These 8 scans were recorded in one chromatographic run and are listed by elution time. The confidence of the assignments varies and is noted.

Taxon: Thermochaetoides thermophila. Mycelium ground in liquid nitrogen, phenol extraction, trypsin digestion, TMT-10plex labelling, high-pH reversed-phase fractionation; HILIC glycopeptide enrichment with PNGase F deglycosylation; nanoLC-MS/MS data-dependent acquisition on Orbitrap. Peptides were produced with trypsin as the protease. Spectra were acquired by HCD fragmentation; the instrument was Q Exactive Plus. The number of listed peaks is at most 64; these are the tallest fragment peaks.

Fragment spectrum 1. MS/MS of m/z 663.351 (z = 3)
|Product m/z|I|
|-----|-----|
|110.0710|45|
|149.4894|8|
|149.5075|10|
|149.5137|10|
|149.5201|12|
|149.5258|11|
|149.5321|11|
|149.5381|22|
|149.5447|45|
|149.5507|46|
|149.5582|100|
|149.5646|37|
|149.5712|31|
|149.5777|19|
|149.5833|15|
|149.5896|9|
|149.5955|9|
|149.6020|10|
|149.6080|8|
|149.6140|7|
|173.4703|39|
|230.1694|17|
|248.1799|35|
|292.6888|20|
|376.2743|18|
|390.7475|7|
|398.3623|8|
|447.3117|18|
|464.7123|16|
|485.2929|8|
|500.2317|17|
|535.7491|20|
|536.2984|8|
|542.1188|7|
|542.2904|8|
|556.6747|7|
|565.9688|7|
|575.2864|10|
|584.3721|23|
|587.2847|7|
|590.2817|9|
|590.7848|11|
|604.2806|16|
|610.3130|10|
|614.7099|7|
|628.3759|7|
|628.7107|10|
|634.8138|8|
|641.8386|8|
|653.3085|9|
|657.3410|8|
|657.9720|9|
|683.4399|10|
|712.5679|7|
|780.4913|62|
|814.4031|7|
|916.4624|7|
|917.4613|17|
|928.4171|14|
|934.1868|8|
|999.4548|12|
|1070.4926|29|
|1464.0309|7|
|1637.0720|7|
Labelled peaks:
376.27: y1 +K(tmt)
447.31: y2 +A
584.37: y3 +H
292.69: y3²⁺
683.44: y4 +V
780.49: y5 +P
390.75: y5²⁺
575.29: b3 +(tmt)-ETD
928.42: b6 +THD
464.71: b6²⁺
999.45: b7 +A
500.23: b7²⁺
1070.49: b8 +A
535.75: b8²⁺
604.28: b9²⁺ +H
657.34: prec-NH3³⁺
110.07: Imm-H
230.17: whole tag
Suggested sequence: (tmt)-ETDTHDAAHPVHAK(tmt) with an M+1 precursor
Estimated confidence: almost certain, 99%
PTMs: a TMT 6/10/11-plex tag on the N-terminus and a TMT 6/10/11-plex tag on K14
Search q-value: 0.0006
Order not shown by the fragments: E1-D3, T4-D6

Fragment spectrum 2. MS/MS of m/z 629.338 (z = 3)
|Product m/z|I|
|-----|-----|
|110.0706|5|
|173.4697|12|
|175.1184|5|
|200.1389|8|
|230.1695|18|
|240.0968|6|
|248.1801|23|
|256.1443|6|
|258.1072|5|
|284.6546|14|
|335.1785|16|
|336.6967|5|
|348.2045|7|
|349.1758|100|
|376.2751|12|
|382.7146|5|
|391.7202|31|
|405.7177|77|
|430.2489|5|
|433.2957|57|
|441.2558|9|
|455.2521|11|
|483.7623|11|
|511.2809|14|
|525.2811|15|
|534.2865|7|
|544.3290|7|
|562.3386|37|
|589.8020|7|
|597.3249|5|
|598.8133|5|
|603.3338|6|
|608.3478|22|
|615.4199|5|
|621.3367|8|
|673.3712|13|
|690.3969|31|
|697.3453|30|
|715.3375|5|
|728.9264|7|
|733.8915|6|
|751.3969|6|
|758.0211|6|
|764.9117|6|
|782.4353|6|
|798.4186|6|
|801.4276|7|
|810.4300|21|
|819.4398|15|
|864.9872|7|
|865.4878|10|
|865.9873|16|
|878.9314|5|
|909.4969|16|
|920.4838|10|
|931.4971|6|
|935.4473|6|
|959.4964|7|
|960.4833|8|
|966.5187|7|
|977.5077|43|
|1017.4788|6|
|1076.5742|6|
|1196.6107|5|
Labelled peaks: none made
Suggested sequence: none found

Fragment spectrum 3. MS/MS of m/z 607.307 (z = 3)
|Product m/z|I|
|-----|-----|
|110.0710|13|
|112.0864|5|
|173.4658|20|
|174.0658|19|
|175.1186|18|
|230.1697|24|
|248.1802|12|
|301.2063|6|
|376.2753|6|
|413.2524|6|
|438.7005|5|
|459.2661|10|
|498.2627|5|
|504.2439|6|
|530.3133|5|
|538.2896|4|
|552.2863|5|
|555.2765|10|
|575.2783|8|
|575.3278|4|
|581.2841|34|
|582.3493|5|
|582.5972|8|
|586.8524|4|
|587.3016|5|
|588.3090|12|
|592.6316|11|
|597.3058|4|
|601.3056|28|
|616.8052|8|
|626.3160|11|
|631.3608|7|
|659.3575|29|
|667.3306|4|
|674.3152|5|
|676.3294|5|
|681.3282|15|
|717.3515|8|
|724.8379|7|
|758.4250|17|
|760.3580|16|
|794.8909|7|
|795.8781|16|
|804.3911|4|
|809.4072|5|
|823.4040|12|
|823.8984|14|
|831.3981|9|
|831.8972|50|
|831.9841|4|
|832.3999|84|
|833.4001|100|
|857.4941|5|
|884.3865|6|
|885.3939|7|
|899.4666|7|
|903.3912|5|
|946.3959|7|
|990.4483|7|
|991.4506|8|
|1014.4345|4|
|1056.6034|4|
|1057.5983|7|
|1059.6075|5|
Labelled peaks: none made
Suggested sequence: unidentified

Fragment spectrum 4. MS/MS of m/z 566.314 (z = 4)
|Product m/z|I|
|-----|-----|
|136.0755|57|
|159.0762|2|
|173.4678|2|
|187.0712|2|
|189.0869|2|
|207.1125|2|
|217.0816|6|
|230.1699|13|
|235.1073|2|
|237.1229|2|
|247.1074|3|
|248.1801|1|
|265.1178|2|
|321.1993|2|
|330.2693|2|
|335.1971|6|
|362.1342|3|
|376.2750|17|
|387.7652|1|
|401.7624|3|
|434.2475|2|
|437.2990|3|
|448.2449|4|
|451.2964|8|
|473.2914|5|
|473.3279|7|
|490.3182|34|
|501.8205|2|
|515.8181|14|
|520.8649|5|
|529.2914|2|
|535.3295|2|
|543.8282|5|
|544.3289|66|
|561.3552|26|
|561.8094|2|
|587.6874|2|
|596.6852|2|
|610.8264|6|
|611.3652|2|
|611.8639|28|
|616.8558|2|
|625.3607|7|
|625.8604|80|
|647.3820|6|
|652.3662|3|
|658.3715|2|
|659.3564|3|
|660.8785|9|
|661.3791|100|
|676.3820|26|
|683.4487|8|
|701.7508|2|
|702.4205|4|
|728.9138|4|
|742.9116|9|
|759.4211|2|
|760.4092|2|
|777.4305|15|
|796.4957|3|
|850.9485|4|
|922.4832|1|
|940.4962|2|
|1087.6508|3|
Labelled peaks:
376.28: y1 +K(tmt)
490.32: y2 +N
561.36: y3 +A
676.38: y4 +D
777.43: y5 +T
940.50: y6 +Y
401.76: b4²⁺
451.30: b5²⁺ +V
515.82: b6²⁺ +E
1087.65: b7 +G
544.33: b7²⁺
625.86: b8²⁺ +Y
661.38: b9²⁺ +A
742.91: b10²⁺ +Y
850.95: b12²⁺ +TD
473.29: y2-NH3
658.37: y4-H2O
659.36: y4-NH3
759.42: y5-H2O
760.41: y5-NH3
922.48: y6-H2O
616.86: b8-H2O²⁺
561.81: prec-NH3⁴⁺
159.08: int. EG-CO
187.07: int. EG
189.09: int. TD-CO
207.11: int. YA-CO
217.08: int. TD
235.11: int. YA
237.12: int. YT-CO
247.11: int. YT-H2O
265.12: int. YT
136.08: Imm-Y
230.17: whole tag
Suggested sequence: (tmt)-K(tmt)SGAVEGYAYTDANK(tmt) with an M+1 precursor
Estimated confidence: almost certain, 99%
PTMs: a TMT 6/10/11-plex tag on the N-terminus, a TMT 6/10/11-plex tag on K1 and a TMT 6/10/11-plex tag on K15
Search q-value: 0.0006
Order not shown by the fragments: K1-A4

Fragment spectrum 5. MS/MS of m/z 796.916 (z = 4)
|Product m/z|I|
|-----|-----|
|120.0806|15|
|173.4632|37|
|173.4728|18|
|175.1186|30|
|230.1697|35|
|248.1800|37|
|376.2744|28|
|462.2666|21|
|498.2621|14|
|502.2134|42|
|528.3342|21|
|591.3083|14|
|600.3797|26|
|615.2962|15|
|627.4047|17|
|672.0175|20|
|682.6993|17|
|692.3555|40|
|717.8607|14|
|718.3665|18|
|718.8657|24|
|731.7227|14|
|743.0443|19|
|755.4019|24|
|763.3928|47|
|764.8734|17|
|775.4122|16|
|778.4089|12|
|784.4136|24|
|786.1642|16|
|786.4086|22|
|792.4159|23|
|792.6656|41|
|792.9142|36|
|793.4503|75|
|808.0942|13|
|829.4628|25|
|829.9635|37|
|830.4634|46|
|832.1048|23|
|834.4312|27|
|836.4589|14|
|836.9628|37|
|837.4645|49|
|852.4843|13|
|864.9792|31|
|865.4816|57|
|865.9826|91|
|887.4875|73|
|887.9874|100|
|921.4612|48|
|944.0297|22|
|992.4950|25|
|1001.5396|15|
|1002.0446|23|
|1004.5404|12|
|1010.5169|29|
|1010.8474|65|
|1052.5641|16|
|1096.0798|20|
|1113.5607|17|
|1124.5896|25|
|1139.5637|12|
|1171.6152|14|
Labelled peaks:
175.12: y1 +R
462.27: y4 +TSV
591.31: y5 +E
692.36: y6 +T
763.39: y7 +A
834.43: y8 +A
921.46: y9 +S
992.50: y10 +A
1139.56: y11 +F
717.86: y14²⁺ +PPT
672.02: y17³⁺ +K(tmt)E(na)A
1113.56: y19²⁺ +PD
528.33: b4
627.40: b5 +V
1171.62: b11
792.42: prec-H2O⁴⁺
792.67: prec-NH3⁴⁺
120.08: Imm-F
230.17: whole tag
718.37: y14²⁺ iso1
718.87: y14²⁺ iso2
792.91: prec-NH3⁴⁺ iso1
Suggested sequence: (tmt)-GLAGVGSSTPDK(tmt)EAPPTFASAATETSVR plus a sodium ion in place of a proton (+21.982 Da), site not determined
Estimated confidence: highly likely, 90%

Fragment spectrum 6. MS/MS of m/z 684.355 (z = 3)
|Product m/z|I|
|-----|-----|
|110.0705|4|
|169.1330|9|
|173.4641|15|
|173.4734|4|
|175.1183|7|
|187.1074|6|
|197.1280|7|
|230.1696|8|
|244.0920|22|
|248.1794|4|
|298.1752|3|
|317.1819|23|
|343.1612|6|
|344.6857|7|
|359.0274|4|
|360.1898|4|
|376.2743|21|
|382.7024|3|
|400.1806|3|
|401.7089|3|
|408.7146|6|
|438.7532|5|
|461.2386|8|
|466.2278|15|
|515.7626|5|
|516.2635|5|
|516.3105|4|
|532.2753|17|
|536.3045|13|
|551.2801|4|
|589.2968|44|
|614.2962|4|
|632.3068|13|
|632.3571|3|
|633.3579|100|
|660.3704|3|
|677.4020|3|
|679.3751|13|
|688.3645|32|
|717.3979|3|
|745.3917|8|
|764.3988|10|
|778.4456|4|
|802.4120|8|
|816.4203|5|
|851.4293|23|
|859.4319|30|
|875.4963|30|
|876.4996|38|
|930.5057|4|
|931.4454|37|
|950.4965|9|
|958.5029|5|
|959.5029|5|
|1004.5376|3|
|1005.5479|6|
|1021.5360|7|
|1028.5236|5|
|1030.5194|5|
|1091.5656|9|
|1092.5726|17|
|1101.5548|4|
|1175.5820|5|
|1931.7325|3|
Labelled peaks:
175.12: y1 +R
516.31: y4 +VIE
679.38: y5 +Y
778.45: y6 +V
875.50: y7 +P
1004.54: y8 +E
1091.57: y9 +S
632.31: b4
745.39: b5 +L
802.41: b6 +G
859.43: b7 +G
958.50: b8 +V
614.30: b4-H2O
717.40: a5
930.51: a8
230.17: whole tag
876.50: y7 iso1
959.50: b8 iso1
1005.55: y8 iso1
1092.57: y9 iso1
Suggested sequence: (tmt)-EEGSLGGVSEPVYVIER with an M+2 precursor
Estimated confidence: highly likely, 90%
PTMs: a TMT 6/10/11-plex tag on the N-terminus
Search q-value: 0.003
Order not shown by the fragments: E1-S4, V14-E16

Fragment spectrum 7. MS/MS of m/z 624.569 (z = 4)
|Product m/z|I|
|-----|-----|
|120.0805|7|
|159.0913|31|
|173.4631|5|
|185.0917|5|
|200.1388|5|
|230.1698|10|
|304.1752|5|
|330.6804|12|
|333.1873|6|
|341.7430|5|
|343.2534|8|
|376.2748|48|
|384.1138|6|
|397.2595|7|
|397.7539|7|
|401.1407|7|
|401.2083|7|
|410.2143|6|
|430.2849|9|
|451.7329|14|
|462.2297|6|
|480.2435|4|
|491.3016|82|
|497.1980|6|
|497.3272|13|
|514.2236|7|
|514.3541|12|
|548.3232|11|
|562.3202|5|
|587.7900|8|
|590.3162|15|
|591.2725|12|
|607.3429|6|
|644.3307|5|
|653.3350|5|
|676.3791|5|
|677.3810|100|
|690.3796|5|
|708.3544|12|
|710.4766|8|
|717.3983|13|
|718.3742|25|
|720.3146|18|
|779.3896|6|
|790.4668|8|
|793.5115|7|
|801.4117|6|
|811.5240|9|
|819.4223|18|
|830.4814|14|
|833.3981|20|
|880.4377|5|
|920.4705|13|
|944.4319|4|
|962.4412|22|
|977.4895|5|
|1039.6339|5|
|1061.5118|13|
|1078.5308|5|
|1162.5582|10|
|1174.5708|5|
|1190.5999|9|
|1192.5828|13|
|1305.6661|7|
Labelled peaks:
376.27: y1 +K(tmt)
491.30: y2 +D
677.38: y3 +W
790.47: y4 +L
1190.60: y8
343.25: b1 +(tmt)-I
430.28: b2 +S
590.32: b3 +C(cam)
718.37: b4 +Q
819.42: b5 +T
920.47: b6 +T
977.49: b7 +G
1078.53: b8 +T
1192.58: b9 +N
1305.67: b10 +I
330.68: y3-NH3²⁺
779.39: y12-H2O²⁺
880.44: y14-H2O²⁺
801.41: b5-H2O
1061.51: b8-NH3
1174.57: b9-H2O
562.32: a3
690.38: a4
401.14: int. N(deam)GNN
159.09: Imm-W
230.17: whole tag
Suggested sequence: (tmt)-ISC(cam)QTTGTNIN(deam)GNNLWDK(tmt)
Estimated confidence: about even, 60%
Lower-ranked matches: (tmt)-ISC(cam)QTTGTNINGN(deam)NLWDK(tmt) (less likely, 15%); (tmt)-ISC(cam)QTTGTNINGNN(deam)LWDK(tmt) (less likely, 15%)

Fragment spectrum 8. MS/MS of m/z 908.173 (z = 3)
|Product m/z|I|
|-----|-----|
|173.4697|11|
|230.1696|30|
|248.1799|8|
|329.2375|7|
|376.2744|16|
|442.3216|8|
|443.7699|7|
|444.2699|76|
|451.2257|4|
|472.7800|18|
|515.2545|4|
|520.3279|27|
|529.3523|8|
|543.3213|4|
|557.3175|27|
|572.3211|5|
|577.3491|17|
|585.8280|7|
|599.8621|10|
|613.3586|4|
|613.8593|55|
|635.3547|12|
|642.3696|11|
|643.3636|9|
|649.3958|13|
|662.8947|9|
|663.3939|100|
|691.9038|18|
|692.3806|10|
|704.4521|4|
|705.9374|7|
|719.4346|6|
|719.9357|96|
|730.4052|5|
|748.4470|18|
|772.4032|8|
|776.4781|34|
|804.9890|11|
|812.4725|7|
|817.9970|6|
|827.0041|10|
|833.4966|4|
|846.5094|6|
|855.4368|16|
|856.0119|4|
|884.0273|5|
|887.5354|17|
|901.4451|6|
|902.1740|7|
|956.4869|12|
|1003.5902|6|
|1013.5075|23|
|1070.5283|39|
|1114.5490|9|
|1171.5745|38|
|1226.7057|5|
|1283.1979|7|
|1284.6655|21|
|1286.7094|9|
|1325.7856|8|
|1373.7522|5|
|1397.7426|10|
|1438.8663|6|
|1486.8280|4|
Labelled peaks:
376.27: y1 +K(tmt)
520.33: y3 +GS
692.38: y4 +D(cam)
855.44: y5 +Y
956.49: y6 +T
1013.51: y7 +G
1070.53: y8 +G
1171.57: y9 +T
1284.67: y10 +L
1397.74: y11 +L
887.54: b4
444.27: b4²⁺
557.32: b6²⁺ +PE
1226.71: b7 +L
613.86: b7²⁺
1325.79: b8 +V
663.39: b8²⁺
1438.87: b9 +L
719.94: b9²⁺
776.48: b10²⁺ +L
827.00: b11²⁺ +T
884.03: b13²⁺ +GG
818.00: b11-H2O²⁺
846.51: b12-H2O²⁺
902.17: prec-H2O³⁺
230.17: whole tag
Suggested sequence: (tmt)-ANK(tmt)DPELVLLTGGTYD(cam)GSK(tmt)
Estimated confidence: about even, 45%